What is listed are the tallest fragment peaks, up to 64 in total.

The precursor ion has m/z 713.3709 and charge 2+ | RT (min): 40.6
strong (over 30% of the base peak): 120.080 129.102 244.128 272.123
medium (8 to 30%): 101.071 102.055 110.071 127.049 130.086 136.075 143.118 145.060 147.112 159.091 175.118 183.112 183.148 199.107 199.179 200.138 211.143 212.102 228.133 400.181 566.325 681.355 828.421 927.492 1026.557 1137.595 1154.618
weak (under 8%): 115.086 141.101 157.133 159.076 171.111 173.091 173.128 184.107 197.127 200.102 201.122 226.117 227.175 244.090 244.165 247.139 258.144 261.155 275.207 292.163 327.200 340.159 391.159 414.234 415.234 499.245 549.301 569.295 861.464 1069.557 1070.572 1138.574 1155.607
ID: [Carbamidomethyl]-DVQVVFDQYKK
Confidence: 0.45
Competing matches: D[Carbamidomethyl]VQVVFDQYKK [0.25]
Localization is not certain.
Neutral mass: 1424.727 Da
Assignments (top candidate): 101.071 -> immonium Q | 120.080 -> immonium F | 129.102 -> y1-H2O | 130.086 -> y1-NH3 | 136.075 -> immonium Y | 145.060 -> a1 | 147.112 -> y1 | 200.138 -> int VQ-CO | 228.133 -> int VQ | 244.090 -> int DQ | 244.128 -> a2 | 272.123 -> b2 | 275.207 -> y2 | 292.163 -> int YK | 327.200 -> int VQV | 391.159 -> int FDQ | 400.181 -> b3 | 499.245 -> b4 | 549.301 -> y4-NH3 | 566.325 -> y4 | 569.295 -> y9-NH3++ | 681.355 -> y5 | 828.421 -> y6 | 927.492 -> y7 | 1026.557 -> y8 | 1137.595 -> y9-NH3 | 1154.618 -> y9

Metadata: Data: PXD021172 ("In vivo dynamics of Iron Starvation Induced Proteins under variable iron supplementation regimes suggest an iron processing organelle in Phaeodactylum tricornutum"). Material from Phaeodactylum tricornutum was analysed. Conditions of this sample: material: cells. The digestion used trypsin. What were the spectra measured on? Q Exactive Plus.